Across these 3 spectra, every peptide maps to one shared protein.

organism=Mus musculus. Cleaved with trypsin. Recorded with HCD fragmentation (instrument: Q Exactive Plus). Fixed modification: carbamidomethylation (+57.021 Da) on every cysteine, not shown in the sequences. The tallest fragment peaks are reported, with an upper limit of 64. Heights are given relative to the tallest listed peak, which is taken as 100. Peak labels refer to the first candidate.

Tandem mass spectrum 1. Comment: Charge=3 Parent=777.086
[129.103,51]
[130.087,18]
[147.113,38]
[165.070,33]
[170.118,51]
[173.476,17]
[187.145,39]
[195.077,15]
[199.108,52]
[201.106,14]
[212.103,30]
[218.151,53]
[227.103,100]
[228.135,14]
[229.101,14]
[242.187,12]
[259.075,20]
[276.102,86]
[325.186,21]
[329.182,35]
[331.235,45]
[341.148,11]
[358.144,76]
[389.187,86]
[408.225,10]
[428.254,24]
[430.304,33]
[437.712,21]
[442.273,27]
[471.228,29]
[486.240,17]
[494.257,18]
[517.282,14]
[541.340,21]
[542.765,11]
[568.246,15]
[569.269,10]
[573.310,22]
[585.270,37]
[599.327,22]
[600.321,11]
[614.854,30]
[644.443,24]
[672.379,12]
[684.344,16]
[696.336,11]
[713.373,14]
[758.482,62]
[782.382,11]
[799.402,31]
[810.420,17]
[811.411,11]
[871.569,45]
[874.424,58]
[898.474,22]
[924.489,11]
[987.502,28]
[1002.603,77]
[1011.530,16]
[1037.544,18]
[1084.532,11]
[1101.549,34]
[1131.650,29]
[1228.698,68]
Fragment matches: 227.103: int PE, 276.102: b2, 389.187: b3, 1002.603: y8, 358.144: int PME, 1228.698: y10, 758.482: y6, 874.424: b7, 218.151: y2, 199.108: int PE-CO, 129.103: y1-H2O, 331.235: y3, 871.569: y7, 147.113: y1, 585.270: int PMEIN, 329.182: int NK[hydroxyisobutyryl], 1101.549: b9, 430.304: y4, 799.402: int PEMLNK[hydroxyisobutyryl], 212.103: b2-CH4SO, 614.854: y10++, 471.228: int PMEI, 1131.650: y9, 987.502: b8, 428.254: int NK[hydroxyisobutyryl]V, 644.443: y5, 898.474: y15-NH3++, 573.310: int MLNK[hydroxyisobutyryl], 325.186: b3-CH4SO, 541.340: int LNK[hydroxyisobutyryl]V, 437.712: b7++, 259.075: b2-NH3, 494.257: b8++, 130.087: y1-NH3, 1037.544: b9-CH4SO, 810.420: b7-CH4SO, 486.240: int KPME, 229.101: int PM, 201.106: int PM-CO, 228.135: int IN, 517.282: b4, 242.187: int LK, 542.765: b9-NH3++, 1084.532: b9-NH3, 341.148: int NPE
Assignment: M[Oxidation]QLKPMEINPEMLNK[hydroxyisobutyryl]VLAK
Match confidence: high, 90%

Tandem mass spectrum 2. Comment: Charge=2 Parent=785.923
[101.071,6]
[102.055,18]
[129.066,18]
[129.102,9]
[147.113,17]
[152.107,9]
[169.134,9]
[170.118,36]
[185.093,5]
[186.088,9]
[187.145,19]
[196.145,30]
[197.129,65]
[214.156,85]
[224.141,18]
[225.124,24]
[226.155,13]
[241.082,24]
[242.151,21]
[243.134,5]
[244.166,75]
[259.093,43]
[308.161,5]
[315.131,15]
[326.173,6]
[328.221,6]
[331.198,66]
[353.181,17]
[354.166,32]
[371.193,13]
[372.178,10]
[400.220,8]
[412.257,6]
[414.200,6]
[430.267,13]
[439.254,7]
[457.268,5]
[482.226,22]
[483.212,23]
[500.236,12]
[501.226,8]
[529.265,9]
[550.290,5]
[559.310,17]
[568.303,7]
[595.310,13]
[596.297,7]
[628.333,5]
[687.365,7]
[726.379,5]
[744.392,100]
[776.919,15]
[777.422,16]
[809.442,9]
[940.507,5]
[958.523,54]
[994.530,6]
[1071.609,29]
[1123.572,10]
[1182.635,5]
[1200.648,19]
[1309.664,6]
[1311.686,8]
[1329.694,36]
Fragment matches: 744.392: y7, 214.156: a2, 244.166: y2, 331.198: y3, 958.523: y8, 259.093: int EE, 1329.694: y11, 354.166: b3-NH3, 1071.609: y9, 241.082: int EE-H2O, 225.124: b2-NH3, 483.212: b4-NH3, 482.226: b4-H2O, 242.151: b2, 1200.648: y10, 224.141: b2-H2O, 102.055: imm E, 147.113: y1, 559.310: y5, 353.181: b3-H2O, 777.422: prec-H2O++ iso1, 776.919: prec-H2O++, 315.131: int GQE, 226.155: y2-H2O, 371.193: b3, 595.310: b5-H2O, 430.267: y4, 500.236: b4, 372.178: int IEE, 1123.572: b9-H2O, 809.442: b6-H2O, 129.102: y1-H2O, 529.265: int K[hydroxyisobutyryl]GQE, 186.088: int GQ, 1311.686: y11-H2O, 400.220: int K[hydroxyisobutyryl]GQ, 687.365: y6, 439.254: int ELK[hydroxyisobutyryl]-H2O, 596.297: b5-NH3, 328.221: int LK[hydroxyisobutyryl], 414.200: int GQEV, 1309.664: b11-H2O, 994.530: b8-H2O, 101.071: a1, 412.257: y4-H2O, 243.134: int IE, 726.379: y7-H2O, 1182.635: y10-H2O, 940.507: y8-H2O, 185.093: int SP, 457.268: int ELK[hydroxyisobutyryl]
Assignment: QIEELK[hydroxyisobutyryl]GQEVSPK
Match confidence: high, 90%

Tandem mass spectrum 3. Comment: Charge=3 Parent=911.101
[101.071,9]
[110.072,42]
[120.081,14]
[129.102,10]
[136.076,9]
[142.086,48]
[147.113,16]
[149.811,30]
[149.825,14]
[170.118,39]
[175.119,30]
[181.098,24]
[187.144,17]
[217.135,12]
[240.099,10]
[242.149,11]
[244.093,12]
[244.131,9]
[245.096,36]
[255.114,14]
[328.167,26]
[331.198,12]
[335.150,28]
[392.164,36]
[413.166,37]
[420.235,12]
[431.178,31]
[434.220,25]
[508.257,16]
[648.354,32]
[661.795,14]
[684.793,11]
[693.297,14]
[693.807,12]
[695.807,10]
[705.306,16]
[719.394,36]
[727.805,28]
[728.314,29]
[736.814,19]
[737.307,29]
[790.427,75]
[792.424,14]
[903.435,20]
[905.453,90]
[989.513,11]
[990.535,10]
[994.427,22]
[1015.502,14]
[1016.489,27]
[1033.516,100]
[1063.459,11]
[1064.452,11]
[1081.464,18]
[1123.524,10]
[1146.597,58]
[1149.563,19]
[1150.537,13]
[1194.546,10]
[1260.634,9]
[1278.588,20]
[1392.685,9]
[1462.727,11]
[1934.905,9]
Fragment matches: 1033.516: y8, 905.453: y7, 790.427: y6, 1146.597: y9, 110.072: imm H, 719.394: y5, 392.164: b3, 245.096: b2, 648.354: y4, 175.119: y1, 335.150: y2, 727.805: b14-H2O++, 1016.489: y8-NH3, 328.167: b3-CH4SO, 434.220: y3, 181.098: b2-CH4SO, 736.814: b14++, 508.257: y8-H2O++, 693.297: b13++, 120.081: imm F, 1015.502: y18++, 244.093: int QD, 242.149: int LQ, 101.071: imm Q
Assignment: M[Oxidation]PFPVNHGASSEDSLLQDAAK[hydroxyisobutyryl]VCR
Match confidence: high, 90%

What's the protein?
Ubiquitin carboxyl-terminal hydrolase isozyme L1 (Uchl1, Q9R0P9).

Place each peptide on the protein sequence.
MQLKPMEINPEMLNKVLAK (1-19), QIEELKGQEVSPK (66-78), MPFPVNHGASSEDSLLQDAAKVCR (179-202).

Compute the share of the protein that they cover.
The covered part amounts to 56 of 223 residues (25%).